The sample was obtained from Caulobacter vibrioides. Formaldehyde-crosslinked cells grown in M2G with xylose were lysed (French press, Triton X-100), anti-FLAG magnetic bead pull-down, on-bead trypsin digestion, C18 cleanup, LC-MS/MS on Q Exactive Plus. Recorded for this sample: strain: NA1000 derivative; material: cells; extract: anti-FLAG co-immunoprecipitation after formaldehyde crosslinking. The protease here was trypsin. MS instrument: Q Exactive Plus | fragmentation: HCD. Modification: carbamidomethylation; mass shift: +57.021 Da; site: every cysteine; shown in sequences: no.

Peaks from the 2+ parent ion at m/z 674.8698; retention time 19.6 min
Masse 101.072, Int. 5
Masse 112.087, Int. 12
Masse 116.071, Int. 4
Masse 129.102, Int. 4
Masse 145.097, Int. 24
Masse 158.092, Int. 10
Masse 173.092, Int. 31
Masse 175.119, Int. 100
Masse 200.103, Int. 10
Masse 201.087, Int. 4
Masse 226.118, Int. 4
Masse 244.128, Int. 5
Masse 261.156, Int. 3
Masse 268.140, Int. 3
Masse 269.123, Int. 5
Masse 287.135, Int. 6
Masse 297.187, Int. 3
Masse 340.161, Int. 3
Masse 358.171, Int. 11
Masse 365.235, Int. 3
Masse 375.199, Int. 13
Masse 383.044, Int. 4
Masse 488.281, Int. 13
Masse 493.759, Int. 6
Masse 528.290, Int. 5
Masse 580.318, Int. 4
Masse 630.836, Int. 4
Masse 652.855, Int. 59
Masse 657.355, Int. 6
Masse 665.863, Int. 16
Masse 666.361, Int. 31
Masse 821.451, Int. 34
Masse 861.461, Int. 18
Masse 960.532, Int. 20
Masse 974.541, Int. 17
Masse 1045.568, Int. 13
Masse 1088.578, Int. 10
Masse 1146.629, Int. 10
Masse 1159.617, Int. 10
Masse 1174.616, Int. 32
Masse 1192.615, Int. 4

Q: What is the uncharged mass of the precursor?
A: Computed: 1347.725 Da. Method: (m/z − 1.00728) × 2.

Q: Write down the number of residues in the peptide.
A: Residues: 12.

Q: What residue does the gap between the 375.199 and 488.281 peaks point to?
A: The gap equals 113.082 and corresponds to leucine or isoleucine (L/I), which has a residue mass of 113.084.

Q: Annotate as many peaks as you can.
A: y1 +R = 175.119, y3 +AE = 375.199, y4 +L = 488.281, y7 +GYI = 821.451, b2 +TA = 173.092, b3 +A = 244.128, b5 +QR = 528.290, b8 +GYI = 861.461, b9 +L = 974.541, b10 +A = 1045.568, b11 +E = 1174.616, y1-NH3 = 158.092, y2-NH3 = 287.135, y3-NH3 = 358.171, y8-NH3 = 960.532, y9-NH3 = 1088.578, y10-NH3 = 1159.617, y10-NH3(2+) = 580.318, b3-H2O = 226.118, a2 = 145.097, a11 = 1146.629, p-H2O(2+) = 665.863, p-NH3(2+) = 666.361, AQ internal = 200.103, AE internal = 201.087, immonium Q = 101.072, immonium R-NH3 = 112.087

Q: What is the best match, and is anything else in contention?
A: TAAQRGYILAER
P(correct): 99%
Runners-up: -